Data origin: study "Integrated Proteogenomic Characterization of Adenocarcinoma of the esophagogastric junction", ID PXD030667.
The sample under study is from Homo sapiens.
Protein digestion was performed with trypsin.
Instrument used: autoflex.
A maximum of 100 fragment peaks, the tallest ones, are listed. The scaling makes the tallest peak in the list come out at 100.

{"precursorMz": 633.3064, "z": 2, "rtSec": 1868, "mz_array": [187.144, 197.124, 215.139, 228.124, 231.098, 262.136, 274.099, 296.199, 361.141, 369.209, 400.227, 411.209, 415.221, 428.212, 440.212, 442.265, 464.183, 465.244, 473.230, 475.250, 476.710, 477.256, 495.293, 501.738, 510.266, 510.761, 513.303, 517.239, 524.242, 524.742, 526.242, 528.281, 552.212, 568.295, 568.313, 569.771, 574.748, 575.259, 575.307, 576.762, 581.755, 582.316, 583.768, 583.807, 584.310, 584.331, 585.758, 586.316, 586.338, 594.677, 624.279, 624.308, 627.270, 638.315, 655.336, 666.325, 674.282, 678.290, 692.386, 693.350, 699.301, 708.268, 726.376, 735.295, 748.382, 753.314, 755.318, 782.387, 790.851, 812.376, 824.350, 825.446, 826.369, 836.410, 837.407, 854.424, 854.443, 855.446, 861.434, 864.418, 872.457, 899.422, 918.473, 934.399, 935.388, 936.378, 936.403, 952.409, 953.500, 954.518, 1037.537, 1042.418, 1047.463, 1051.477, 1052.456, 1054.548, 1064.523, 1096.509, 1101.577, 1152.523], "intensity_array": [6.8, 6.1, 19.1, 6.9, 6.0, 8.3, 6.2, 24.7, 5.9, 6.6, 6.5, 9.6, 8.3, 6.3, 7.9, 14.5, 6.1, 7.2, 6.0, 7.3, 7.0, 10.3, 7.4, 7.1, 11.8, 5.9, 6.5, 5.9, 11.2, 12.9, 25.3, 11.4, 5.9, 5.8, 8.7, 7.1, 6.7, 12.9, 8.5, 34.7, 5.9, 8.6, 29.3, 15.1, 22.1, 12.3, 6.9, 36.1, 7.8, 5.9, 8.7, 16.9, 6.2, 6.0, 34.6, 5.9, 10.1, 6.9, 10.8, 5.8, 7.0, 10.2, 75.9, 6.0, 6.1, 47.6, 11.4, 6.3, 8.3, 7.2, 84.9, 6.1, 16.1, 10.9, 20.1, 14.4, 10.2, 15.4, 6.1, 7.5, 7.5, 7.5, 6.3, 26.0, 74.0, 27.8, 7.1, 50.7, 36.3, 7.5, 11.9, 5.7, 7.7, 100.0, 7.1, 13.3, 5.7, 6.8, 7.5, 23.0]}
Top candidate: ITVQAS(+79.97)PNLDK
Est. probability: 99%
Alternative assignments: none in contention
Chemical formula: C51H89N14O21P
Mass error: -6.5 ppm
Bond coverage: 7 of 10
Taxon: Homo sapiens
Fragment ions:
a2	187.144
b2	215.139
y2	262.136
b3-H2O	296.199
internal PNLD	440.212
b4	442.265
y8++	476.710
y9-H3PO4++	477.256
b5-H2O	495.293
b5	513.303
y9-H2O++	517.239
y9++	526.242
y10++	576.762
b6-H3PO4	582.316
y5	586.316
prec-H2O++	624.308
y6-H3PO4	655.336
y7-H3PO4	726.376
y6	753.314
y7	824.350
y8-H2O	934.399
y8-NH3	935.388
y8	952.409
y9-H3PO4	953.500
y9	1051.477
y10-H3PO4	1054.548
y10	1152.523